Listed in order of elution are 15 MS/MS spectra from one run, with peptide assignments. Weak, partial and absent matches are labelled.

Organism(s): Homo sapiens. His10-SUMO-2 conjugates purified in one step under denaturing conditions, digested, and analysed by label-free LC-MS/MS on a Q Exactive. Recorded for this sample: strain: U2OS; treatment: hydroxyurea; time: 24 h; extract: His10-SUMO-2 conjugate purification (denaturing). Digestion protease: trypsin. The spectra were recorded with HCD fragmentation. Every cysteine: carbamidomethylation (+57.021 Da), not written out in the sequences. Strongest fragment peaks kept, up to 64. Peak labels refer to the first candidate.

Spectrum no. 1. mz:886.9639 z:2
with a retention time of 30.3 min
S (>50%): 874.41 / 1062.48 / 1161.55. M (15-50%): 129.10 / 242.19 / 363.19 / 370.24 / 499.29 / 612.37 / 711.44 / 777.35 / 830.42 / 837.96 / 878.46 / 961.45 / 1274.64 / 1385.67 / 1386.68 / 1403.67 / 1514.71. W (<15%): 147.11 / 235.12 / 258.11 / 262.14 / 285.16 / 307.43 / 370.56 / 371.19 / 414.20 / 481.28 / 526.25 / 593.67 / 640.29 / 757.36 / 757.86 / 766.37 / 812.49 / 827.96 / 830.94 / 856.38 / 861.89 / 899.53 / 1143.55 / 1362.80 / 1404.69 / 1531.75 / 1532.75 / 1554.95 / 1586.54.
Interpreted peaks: 147.11 is y1; 262.14 is y2; 363.19 is y3; 526.25 is y4; 640.29 is y5; 777.35 is y6; 874.41 is y7; 961.45 is y8; 1062.48 is y9; 1161.55 is y10; 1274.64 is y11; 1403.67 is y12; 1531.75 is y13; 766.37 is y13(2+); 830.42 is y14(2+); 242.19 is b2; 370.24 is b3; 499.29 is b4; 612.37 is b5; 711.44 is b6; 812.49 is b7; 129.10 is y1-18; 1143.55 is y10-18; 1385.67 is y12-18; 1514.71 is y13-17; 757.36 is y13-18(2+); 757.86 is y13-17(2+); 481.28 is b4-18; 878.46 is precursor-17(2+); 235.12 is int(PH); 258.11 is int(QE); 371.19 is int(QEL); 1386.68 is y12-18 isotope; 1532.75 is y13 isotope
Peptide call: LKQELVTSPHNYTDK (confidence 99%)
Molecular formula: C78H125N21O26
Matched intensity: 86%
Protein match: Uncharacterized protein C14orf93 (C14orf93, Q9H972)
Location: 344-358
Species: Homo sapiens

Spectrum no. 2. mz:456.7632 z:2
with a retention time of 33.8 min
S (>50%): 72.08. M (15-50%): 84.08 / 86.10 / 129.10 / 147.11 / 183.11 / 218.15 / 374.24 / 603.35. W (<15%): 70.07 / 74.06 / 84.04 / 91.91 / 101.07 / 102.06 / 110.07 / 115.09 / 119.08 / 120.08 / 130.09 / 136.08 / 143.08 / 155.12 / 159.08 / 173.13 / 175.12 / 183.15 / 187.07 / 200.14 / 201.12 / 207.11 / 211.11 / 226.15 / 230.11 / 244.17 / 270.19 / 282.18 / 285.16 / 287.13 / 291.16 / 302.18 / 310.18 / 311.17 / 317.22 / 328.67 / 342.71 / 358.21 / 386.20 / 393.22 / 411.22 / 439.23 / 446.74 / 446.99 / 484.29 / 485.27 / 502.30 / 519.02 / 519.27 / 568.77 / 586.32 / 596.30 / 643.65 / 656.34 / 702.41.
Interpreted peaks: 147.11 is y1; 218.15 is y2; 317.22 is y3; 374.24 is y4; 502.30 is y5; 603.35 is y6; 302.18 is y6(2+); 702.41 is y7; 211.11 is b2; 310.18 is b3; 411.22 is b4; 596.30 is b6; 129.10 is y1-18; 130.09 is y1-17; 200.14 is y2-18; 201.12 is y2-17; 485.27 is y5-17; 586.32 is y6-17; 342.71 is y7-18(2+); 393.22 is b4-18; 84.04 is a1; 183.11 is a2; 282.18 is a3; 230.11 is int(TQ); 285.16 is int(QGV); 287.13 is int(TQG); 386.20 is int(VTQG); 72.08 is V immonium; 74.06 is T immonium; 84.08 is K-17 immonium; 101.07 is Q immonium
Peptide call: (pyro)-QVVTQGVAK (confidence 99%)
Molecular formula: C40H69N11O13
Matched intensity: 76%
Protein match: YEATS domain-containing protein 2 (YEATS2, Q9ULM3)
Location: 691-699
Species: Homo sapiens

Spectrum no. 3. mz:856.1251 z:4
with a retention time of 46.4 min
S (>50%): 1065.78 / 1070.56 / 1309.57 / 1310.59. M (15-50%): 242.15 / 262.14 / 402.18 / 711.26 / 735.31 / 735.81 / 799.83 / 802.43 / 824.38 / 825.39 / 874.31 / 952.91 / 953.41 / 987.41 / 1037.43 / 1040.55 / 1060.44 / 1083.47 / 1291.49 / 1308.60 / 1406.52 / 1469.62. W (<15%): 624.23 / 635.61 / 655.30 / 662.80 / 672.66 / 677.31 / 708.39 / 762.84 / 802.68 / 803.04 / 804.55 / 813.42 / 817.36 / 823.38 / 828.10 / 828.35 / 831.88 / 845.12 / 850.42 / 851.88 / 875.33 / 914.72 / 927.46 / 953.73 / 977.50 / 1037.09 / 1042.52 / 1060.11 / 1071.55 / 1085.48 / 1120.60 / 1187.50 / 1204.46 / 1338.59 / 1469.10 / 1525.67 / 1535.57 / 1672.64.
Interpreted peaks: 262.14 is y2; 624.23 is y5; 711.26 is y6; 874.31 is y7; 987.41 is y8; 1204.46 is y10; 1291.49 is y11; 1406.52 is y12; 914.72 is y22(3+); 1065.78 is y27(3+); 672.66 is b17(3+); 402.18 is int(CIQ)
Peptide call: LISGGHDNRVNCIQWHQDSGCLYSCSDDK (confidence 90%)
Molecular formula: C140H213N45O50S3
Matched intensity: 28%
Protein match: WD repeat-containing protein 43 (WDR43, Q15061)
Location: 120-148
Species: Homo sapiens

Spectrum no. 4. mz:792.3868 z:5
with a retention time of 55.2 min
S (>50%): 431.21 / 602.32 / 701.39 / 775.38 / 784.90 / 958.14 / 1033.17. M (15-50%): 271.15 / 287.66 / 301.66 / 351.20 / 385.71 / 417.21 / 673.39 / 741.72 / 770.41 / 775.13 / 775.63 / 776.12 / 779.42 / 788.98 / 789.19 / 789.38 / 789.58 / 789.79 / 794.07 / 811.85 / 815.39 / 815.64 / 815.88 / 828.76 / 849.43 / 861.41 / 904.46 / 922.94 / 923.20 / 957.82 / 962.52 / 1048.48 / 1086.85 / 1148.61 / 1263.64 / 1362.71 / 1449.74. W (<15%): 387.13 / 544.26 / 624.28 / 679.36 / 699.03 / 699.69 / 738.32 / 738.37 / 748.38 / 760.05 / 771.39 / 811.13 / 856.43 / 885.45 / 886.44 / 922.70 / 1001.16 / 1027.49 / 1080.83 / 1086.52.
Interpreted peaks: 699.03 is y17(3+); 741.72 is y18(3+); 779.42 is y19(3+); 885.45 is y22(3+); 904.46 is y23(3+); 957.82 is y24(3+); 1033.17 is y26(3+); 1086.52 is y27(3+); 271.15 is b2; 602.32 is b5; 301.66 is b5(2+); 701.39 is b6; 351.20 is b6(2+); 861.41 is b7; 431.21 is b7(2+); 544.26 is b9(2+); 624.28 is b10(2+); 738.32 is b13(2+); 811.85 is b14(2+); 673.39 is a6; 788.98 is precursor-17(5+); 387.13 is int(CPE); 789.19 is precursor-17(5+) isotope; 789.38 is precursor-17(5+) 2nd isotope; 1086.85 is y27(3+) isotope
Peptide call: NRPPHVCPECGGNFLQANFQTHLREACLHVSRR (confidence 90%)
Molecular formula: C167H261N59O48S3
Matched intensity: 45%
Protein match: Zinc finger protein 687 (ZNF687, Q8N1G0)
Location: 729-761
Species: Homo sapiens

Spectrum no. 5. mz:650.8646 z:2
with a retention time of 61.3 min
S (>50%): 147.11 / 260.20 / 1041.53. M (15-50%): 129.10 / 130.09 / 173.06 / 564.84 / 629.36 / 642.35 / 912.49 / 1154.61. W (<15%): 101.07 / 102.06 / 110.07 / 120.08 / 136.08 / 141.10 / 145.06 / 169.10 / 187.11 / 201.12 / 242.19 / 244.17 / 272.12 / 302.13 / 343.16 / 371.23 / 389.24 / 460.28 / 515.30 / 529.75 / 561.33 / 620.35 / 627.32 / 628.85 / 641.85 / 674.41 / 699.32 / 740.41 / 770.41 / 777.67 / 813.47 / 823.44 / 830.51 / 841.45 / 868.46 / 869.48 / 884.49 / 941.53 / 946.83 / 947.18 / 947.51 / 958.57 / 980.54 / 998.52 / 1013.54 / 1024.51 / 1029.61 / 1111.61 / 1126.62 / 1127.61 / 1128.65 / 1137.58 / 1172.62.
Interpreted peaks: 147.11 is y1; 260.20 is y2; 389.24 is y3; 460.28 is y4; 561.33 is y5; 674.41 is y6; 830.51 is y7; 958.57 is y8; 1029.61 is y9; 515.30 is y9(2+); 564.84 is y10(2+); 173.06 is b1; 272.12 is b2; 343.16 is b3; 627.32 is b5; 740.41 is b6; 841.45 is b7; 912.49 is b8; 1041.53 is b9; 1154.61 is b10; 129.10 is y1-18; 130.09 is y1-17; 242.19 is y2-18; 371.23 is y3-18; 823.44 is b7-18; 1024.51 is b9-17; 145.06 is a1; 1013.54 is a9; 1126.62 is a10; 642.35 is precursor-17(2+); 302.13 is int(TAE); 101.07 is Q immonium; 102.06 is E immonium
Peptide call: (carb)-EVAQRITAELK (confidence 99%)
Molecular formula: C55H97N17O19
Matched intensity: 75%

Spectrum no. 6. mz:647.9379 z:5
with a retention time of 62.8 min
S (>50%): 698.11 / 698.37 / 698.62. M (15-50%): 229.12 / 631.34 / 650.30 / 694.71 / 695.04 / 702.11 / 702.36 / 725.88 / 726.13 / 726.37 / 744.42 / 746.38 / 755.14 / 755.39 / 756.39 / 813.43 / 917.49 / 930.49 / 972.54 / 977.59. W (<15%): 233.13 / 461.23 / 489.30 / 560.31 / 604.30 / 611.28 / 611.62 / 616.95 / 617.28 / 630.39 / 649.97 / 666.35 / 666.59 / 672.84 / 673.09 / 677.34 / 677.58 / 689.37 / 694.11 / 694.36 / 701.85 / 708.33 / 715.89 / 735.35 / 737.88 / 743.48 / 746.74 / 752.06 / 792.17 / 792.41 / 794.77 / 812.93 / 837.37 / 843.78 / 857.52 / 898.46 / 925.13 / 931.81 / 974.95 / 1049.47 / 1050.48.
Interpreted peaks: 630.39 is y5; 743.48 is y6; 977.59 is y8; 489.30 is y8(2+); 694.71 is y17(3+); 752.06 is y19(3+); 794.77 is y20(3+); 843.78 is y21(3+); 930.49 is y23(3+); 695.04 is y17(3+) isotope
Peptide call: AFVEPYFKGDERETSLQNFPHIEVVRK (confidence 90%)
Molecular formula: C148H223N39O43
Matched intensity: 14%
Protein match: DNA endonuclease RBBP8 (RBBP8, Q99708)
Location: 775-801
Species: Homo sapiens

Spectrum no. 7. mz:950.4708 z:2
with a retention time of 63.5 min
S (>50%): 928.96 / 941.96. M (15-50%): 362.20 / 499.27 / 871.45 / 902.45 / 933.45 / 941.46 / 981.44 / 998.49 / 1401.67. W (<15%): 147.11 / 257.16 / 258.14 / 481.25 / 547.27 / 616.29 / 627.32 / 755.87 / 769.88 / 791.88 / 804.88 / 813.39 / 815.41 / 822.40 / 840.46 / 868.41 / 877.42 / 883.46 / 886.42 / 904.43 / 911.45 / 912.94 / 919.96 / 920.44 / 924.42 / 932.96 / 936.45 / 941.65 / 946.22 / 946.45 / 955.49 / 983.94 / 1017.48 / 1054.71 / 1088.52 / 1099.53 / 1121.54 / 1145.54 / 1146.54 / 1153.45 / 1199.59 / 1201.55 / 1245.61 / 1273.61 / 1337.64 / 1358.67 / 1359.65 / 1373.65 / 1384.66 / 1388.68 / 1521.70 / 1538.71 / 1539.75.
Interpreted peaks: 147.11 is y1; 362.20 is y3; 499.27 is y4; 627.32 is y5; 902.45 is y7; 1017.48 is y8; 1146.54 is y9; 1245.61 is y10; 871.45 is y14(2+); 883.46 is b7; 998.49 is b8; 1145.54 is b9; 1273.61 is b10; 1401.67 is b11; 1538.71 is b12; 769.88 is b12(2+); 813.39 is b13(2+); 877.42 is b14(2+); 257.16 is y2-18; 258.14 is y2-17; 481.25 is b4-18; 1384.66 is b11-17; 1521.70 is b12-17; 804.88 is b13-17(2+); 868.41 is b14-18(2+); 941.46 is precursor-18(2+); 941.96 is precursor-17(2+)
Peptide call: (carb)-DLLNRVEDFQQHSQK (confidence 98%)
Molecular formula: C80H126N26O28
Matched intensity: 62%
Protein match: Lysine-specific demethylase 5B (KDM5B, Q9UGL1)
Location: 864-878
Species: Homo sapiens

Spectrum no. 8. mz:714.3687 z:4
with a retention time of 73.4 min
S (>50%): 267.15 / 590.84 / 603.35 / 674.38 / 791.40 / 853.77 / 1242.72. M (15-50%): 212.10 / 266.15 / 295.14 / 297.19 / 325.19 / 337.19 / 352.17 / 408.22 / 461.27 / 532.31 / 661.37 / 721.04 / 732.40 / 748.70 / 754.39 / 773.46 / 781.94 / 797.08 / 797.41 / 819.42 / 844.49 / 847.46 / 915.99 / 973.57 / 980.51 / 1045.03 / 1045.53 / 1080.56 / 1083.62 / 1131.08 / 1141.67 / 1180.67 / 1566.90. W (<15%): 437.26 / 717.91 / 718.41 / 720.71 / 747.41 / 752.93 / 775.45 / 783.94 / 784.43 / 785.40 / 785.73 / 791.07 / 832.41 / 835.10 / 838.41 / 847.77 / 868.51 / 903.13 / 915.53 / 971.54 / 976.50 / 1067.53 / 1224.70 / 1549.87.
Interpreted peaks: 661.37 is y11(2+); 717.91 is y12(2+); 781.94 is y13(2+); 847.46 is y14(2+); 915.99 is y15(2+); 980.51 is y16(2+); 1045.03 is y17(2+); 1080.56 is y18(2+); 720.71 is y18(3+); 1131.08 is y19(2+); 754.39 is y19(3+); 797.08 is y20(3+); 853.77 is y22(3+); 295.14 is b2; 352.17 is b3; 903.13 is b23(3+); 267.15 is a2; 718.41 is y12(2+) isotope; 721.04 is y18(3+) isotope; 797.41 is y20(3+) isotope; 1045.53 is y17(2+) isotope
Peptide call: FFGLQTAEEHMQLSFTNVVRQSRK isolated at M+1 (confidence 90%)
Molecular formula: C126H197N37O37S
Matched intensity: 38%
Protein match: Zinc finger MYM-type protein 3 (ZMYM3, Q14202)
Location: 1219-1242
Species: Homo sapiens

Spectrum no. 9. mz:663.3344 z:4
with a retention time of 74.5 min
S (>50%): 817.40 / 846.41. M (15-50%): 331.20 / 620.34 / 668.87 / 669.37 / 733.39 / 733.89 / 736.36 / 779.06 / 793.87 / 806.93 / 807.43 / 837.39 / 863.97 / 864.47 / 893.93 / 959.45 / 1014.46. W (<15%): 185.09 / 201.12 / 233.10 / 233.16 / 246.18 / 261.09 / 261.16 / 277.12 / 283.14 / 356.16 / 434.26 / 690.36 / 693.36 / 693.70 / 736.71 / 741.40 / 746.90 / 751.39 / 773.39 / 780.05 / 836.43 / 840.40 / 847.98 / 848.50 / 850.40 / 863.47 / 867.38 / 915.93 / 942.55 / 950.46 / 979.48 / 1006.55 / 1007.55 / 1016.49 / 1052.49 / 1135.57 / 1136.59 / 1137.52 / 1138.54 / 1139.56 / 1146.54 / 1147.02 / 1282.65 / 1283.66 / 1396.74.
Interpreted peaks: 246.18 is y2; 434.26 is y4; 620.34 is y5; 751.39 is y6; 864.47 is y7; 979.48 is y8; 693.36 is y18(3+); 779.06 is y20(3+); 817.40 is y21(3+); 846.41 is y22(3+); 201.12 is b2; 836.43 is b15(2+); 893.93 is b16(2+); 950.46 is b17(2+); 693.70 is y18(3+) isotope
Peptide call: LSDQELRQSAARNMADLMWSTVK (confidence 90%)
Molecular formula: C111H184N34O37S2
Matched intensity: 37%
Protein match: Ubiquitin carboxyl-terminal hydrolase 34 (USP34, Q70CQ2)
Location: 279-301
Species: Homo sapiens

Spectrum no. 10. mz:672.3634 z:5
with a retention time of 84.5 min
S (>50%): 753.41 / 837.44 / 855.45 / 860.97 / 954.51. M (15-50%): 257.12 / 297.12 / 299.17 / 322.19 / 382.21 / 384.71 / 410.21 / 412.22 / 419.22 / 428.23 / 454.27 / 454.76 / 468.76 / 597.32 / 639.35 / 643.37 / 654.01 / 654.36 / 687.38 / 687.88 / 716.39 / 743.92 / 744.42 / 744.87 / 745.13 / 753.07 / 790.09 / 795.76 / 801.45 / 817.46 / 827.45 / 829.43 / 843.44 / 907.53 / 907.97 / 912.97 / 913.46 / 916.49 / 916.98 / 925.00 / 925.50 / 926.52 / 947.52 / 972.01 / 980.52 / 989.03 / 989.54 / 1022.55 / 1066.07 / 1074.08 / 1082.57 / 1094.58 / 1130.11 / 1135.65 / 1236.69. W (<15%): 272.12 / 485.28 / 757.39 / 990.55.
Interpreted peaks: 907.53 is y7; 454.27 is y7(2+); 1022.55 is y8; 1135.65 is y9; 1236.69 is y10; 687.38 is y11(2+); 743.92 is y12(2+); 817.46 is y13(2+); 860.97 is y14(2+); 925.00 is y15(2+); 989.03 is y16(2+); 1074.08 is y18(2+); 716.39 is y18(3+); 485.28 is b5; 384.71 is b7(2+); 855.45 is b8; 428.23 is b8(2+); 954.51 is b9; 1082.57 is b10; 916.49 is y15-17(2+); 980.52 is y16-17(2+); 837.44 is b8-18; 419.22 is b8-18(2+); 468.76 is b9-18(2+); 827.45 is a8; 926.52 is a9; 257.12 is int(QQ); 299.17 is int(QGL); 412.22 is int(PSVQ); 687.88 is y11(2+) isotope; 744.42 is y12(2+) isotope; 925.50 is y15(2+) isotope; 989.54 is y16(2+) isotope
Peptide call: LGRASWPSVQQGLQQSFLHTLDSYRILQK isolated at M+1 (confidence 90%)
Molecular formula: C151H238N44O43
Matched intensity: 57%
Protein match: DNA damage-binding protein 2 (DDB2, Q92466)
Location: 78-106
Species: Homo sapiens

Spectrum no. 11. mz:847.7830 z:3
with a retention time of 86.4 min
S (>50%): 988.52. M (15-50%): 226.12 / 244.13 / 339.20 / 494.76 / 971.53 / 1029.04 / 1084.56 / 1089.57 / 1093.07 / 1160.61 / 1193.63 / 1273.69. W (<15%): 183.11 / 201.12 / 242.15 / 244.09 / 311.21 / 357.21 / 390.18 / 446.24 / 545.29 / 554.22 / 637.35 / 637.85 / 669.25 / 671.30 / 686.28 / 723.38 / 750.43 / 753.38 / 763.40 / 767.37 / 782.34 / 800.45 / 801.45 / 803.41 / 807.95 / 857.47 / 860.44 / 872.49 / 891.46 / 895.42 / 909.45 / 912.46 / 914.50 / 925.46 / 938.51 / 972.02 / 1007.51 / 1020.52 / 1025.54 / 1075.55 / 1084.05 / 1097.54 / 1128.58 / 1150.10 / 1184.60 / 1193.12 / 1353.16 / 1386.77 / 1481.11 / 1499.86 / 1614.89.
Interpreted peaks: 891.46 is y7; 446.24 is y7(2+); 988.52 is y8; 494.76 is y8(2+); 1089.57 is y9; 545.29 is y9(2+); 1160.61 is y10; 1273.69 is y11; 637.35 is y11(2+); 1386.77 is y12; 1499.86 is y13; 750.43 is y13(2+); 1614.89 is y14; 807.95 is y14(2+); 857.47 is y15(2+); 914.50 is y16(2+); 971.53 is y17(2+); 1029.04 is y18(2+); 1093.07 is y19(2+); 1193.12 is y21(2+); 244.13 is b2; 357.21 is b3; 1020.52 is y18-17(2+); 1084.05 is y19-18(2+); 1084.56 is y19-17(2+); 1184.60 is y21-17(2+); 226.12 is b2-18; 339.20 is b3-18; 909.45 is b8-18; 183.11 is int(SI-18); 201.12 is int(SI); 242.15 is int(IQ); 244.09 is int(QD); 1193.63 is y21(2+) isotope
Peptide call: (carb)-LSIQDNNVDLILATPPFSRQEK (confidence 99%)
Molecular formula: C111H181N31O37
Matched intensity: 78%
Protein match: AT-rich interactive domain-containing protein 1B (ARID1B, Q8NFD5)
Location: 2159-2180
Species: Homo sapiens

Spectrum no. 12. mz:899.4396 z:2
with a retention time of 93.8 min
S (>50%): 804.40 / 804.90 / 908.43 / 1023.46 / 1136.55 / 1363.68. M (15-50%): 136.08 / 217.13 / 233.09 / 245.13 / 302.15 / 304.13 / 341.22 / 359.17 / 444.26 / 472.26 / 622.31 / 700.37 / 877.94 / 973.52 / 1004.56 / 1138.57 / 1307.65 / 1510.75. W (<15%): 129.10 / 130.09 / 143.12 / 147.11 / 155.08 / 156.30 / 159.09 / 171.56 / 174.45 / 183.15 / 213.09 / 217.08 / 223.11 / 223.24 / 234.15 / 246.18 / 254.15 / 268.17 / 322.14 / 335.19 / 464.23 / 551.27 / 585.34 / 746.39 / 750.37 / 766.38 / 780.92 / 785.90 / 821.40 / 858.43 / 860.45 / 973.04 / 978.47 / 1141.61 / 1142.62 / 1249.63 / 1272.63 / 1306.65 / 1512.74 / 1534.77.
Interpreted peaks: 147.11 is y1; 234.15 is y2; 335.19 is y3; 464.23 is y4; 551.27 is y5; 622.31 is y6; 750.37 is y7; 821.40 is y8; 908.43 is y9; 1023.46 is y10; 1136.55 is y11; 1249.63 is y12; 1306.65 is y13; 1363.68 is y14; 1510.75 is y15; 804.40 is y16(2+); 129.10 is y1-18; 130.09 is y1-17; 302.15 is int(PFG); 341.22 is int(GGLL); 359.17 is int(PFGG); 472.26 is int(PFGGL); 585.34 is int(PFGGLL); 804.90 is y16(2+) isotope
Peptide call: (carb)-FPFGGLLDSAQASETSK (confidence 99%)
Molecular formula: C79H120N20O28
Matched intensity: 53%
Protein match: Sal-like protein 1 (SALL1, Q9NSC2)
Location: 674-690
Species: Homo sapiens

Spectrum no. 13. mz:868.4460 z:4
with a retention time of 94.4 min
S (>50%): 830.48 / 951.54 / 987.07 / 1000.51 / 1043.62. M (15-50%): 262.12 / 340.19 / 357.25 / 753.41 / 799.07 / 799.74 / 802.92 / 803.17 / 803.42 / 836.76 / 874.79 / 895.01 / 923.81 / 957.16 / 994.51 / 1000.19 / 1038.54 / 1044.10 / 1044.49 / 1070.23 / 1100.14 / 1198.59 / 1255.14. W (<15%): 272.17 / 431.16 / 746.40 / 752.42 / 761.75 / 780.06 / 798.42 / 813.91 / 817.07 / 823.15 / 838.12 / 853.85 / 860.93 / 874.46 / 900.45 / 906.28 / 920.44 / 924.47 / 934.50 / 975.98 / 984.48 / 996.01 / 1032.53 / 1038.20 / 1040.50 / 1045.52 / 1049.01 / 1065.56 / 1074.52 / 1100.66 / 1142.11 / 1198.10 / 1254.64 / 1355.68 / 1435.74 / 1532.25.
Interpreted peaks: 357.25 is y3; 780.06 is y20(3+); 1198.10 is y21(2+); 799.07 is y21(3+); 1254.64 is y22(2+); 836.76 is y22(3+); 874.46 is y23(3+); 957.16 is y25(3+); 1000.19 is y26(3+); 1070.23 is y28(3+); 802.92 is y28(4+); 262.12 is b2; 803.17 is y28(4+) isotope; 803.42 is y28(4+) 2nd isotope; 874.79 is y23(3+) isotope; 1198.59 is y21(2+) isotope; 1255.14 is y22(2+) isotope
Peptide call: FNPIETFLLGSCASDRNIVLYDMRQATPLK isolated at M+1 (confidence 65%); alternatively FNPIETFLLGSCASDRN(deam)IVLYDMRQATPLK (confidence 15%); alternatively FNPIETFLLGSCASDRNIVLYDMRQ(deam)ATPLK (confidence 10%)
Protein match: DDB1- and CUL4-associated factor 13 (DCAF13, Q9NV06)
Location: 204-233
Species: Homo sapiens

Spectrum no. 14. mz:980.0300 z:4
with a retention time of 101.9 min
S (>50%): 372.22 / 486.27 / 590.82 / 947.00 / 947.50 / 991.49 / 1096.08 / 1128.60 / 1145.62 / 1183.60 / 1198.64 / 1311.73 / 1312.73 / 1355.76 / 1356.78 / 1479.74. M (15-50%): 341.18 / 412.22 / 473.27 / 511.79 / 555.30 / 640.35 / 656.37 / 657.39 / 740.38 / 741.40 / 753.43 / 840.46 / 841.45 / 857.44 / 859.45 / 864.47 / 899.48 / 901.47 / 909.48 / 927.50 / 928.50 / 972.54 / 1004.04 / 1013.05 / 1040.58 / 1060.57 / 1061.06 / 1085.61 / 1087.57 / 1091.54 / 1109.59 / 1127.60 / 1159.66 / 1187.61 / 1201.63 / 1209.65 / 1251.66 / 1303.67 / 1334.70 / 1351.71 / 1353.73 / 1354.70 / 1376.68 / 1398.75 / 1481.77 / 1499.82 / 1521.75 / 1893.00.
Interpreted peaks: 372.22 is y3; 473.27 is y4; 657.39 is y6; 859.45 is y8; 972.54 is y9; 1085.61 is y10; 1353.73 is y12; 1481.77 is y13; 741.40 is y13(2+); 841.45 is y15(2+); 1893.00 is y17; 947.00 is y17(2+); 1060.57 is y19(2+); 1096.08 is y20(2+); 1145.62 is y21(2+); 1209.65 is y22(2+); 1303.67 is y24(2+); 486.27 is b4; 640.35 is b6; 753.43 is b7; 840.46 is b8; 927.50 is b9; 1040.58 is b10; 1127.60 is b11; 1198.64 is b12; 1311.73 is b13; 656.37 is b13(2+); 1398.75 is b14; 1499.82 is b15; 899.48 is b18(2+); 1013.05 is b20(2+); 1087.57 is b31(3+); 1251.66 is y23-17(2+); 1351.71 is y25-17(2+); 412.22 is b8-17(2+); 909.48 is b9-18; 511.79 is b10-18(2+); 1109.59 is b11-18; 555.30 is b11-18(2+); 590.82 is b12-18(2+); 947.50 is b19-18(2+); 1004.04 is b20-18(2+); 1312.73 is b13 isotope
Peptide call: RLTDPGLSSLSALSTQVANLPNTVQHMLLSDALTPQK (confidence 99%)
Molecular formula: C169H286N48O56S
Matched intensity: 68%
Protein match: Transcription factor 20 (TCF20, Q9UGU0)
Location: 447-483
Species: Homo sapiens

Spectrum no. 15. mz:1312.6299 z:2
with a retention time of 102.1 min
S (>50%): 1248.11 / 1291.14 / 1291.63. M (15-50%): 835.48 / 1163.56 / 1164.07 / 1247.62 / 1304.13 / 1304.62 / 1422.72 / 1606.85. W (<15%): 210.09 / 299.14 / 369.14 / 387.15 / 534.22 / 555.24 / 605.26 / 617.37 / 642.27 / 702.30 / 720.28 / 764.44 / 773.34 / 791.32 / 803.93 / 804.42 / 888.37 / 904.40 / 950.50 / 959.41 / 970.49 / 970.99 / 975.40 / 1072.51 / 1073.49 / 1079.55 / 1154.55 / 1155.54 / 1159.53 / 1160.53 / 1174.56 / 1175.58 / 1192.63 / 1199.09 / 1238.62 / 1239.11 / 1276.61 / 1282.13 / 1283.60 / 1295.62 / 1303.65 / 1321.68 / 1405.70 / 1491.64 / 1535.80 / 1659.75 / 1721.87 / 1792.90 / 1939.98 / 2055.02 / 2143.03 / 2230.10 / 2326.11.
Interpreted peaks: 617.37 is y5; 764.44 is y6; 835.48 is y7; 950.50 is y8; 1079.55 is y9; 1192.63 is y10; 1321.68 is y11; 1422.72 is y12; 1535.80 is y13; 1606.85 is y14; 803.93 is y14(2+); 1721.87 is y15; 1792.90 is y16; 1939.98 is y17; 970.49 is y17(2+); 2055.02 is y18; 2326.11 is y21; 1163.56 is y21(2+); 1199.09 is y22(2+); 1247.62 is y23(2+); 299.14 is b3; 1303.65 is y11-18; 1405.70 is y12-17; 1154.55 is y21-18(2+); 210.09 is b2-18; 1304.13 is precursor-17(2+); 387.15 is int(PSSD); 534.22 is int(PSSDF); 555.24 is int(PAPSSD); 605.26 is int(PSSDFA); 804.42 is y14(2+) isotope; 970.99 is y17(2+) isotope; 1164.07 is y21(2+) isotope; 1248.11 is y23(2+) isotope; 1304.62 is precursor-17(2+) isotope
Peptide call: (carb)-SPAPSSDFADAITELEDAFSRQVK (confidence 99%)
Molecular formula: C113H174N30O42
Matched intensity: 63%
Protein match: IQ motif and SEC7 domain-containing protein 1 (IQSEC1, Q6DN90)
Location: 225-248
Species: Homo sapiens